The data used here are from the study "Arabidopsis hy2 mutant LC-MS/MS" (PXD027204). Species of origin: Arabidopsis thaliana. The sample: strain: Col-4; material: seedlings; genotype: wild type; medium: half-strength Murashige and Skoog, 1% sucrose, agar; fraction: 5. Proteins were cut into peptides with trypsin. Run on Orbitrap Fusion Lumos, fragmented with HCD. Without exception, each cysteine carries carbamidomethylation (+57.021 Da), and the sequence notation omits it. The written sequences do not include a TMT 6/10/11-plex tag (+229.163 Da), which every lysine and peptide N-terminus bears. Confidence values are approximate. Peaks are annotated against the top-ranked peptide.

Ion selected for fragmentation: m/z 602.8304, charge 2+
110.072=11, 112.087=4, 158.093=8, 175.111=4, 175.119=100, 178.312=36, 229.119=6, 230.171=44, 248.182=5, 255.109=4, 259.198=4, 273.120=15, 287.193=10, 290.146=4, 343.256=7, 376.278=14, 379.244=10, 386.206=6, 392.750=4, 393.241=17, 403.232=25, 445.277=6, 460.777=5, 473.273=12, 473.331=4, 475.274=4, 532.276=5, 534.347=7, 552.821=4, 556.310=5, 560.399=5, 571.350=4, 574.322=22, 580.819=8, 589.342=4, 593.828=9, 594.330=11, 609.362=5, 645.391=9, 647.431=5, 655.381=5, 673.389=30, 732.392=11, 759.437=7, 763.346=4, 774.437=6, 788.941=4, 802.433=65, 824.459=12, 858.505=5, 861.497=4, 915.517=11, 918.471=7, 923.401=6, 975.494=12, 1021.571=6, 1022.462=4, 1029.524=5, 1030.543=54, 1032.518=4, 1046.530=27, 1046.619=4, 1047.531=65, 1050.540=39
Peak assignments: 175.12 -> y1+, 802.43 -> b5+, 1030.54 -> b7+, 230.17 -> tag ion, 673.39 -> b4+, 403.23 -> y3+, 574.32 -> b3+, 273.12 -> y2-NH3+, 473.27 -> b2+, 732.39 -> y6+, 915.52 -> b6+, 594.33 -> prec-H2O++ iso1, 287.19 -> b1+, 645.39 -> a4+, 593.83 -> prec-H2O++, 158.09 -> y1-NH3+, 918.47 -> y7+, 229.12 -> int VE, 774.44 -> a5+, 445.28 -> a2+, 386.21 -> y3-NH3+, 655.38 -> b4-H2O+, 556.31 -> b3-H2O+, 532.28 -> y4+, 112.09 -> R-NH3 immonium, 290.15 -> y2+, 259.20 -> a1+
First choice: GWTVEIDR
Reliability: 99%
Elemental formula: C51[13C]4H86N13[15N]O16
Theoretical neutral mass: 1203.6451 Da
Backbone bonds with an ion: 7 of 7
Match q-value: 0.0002
Precursor neutral mass: 1203.646 Da
Order taken from the database: none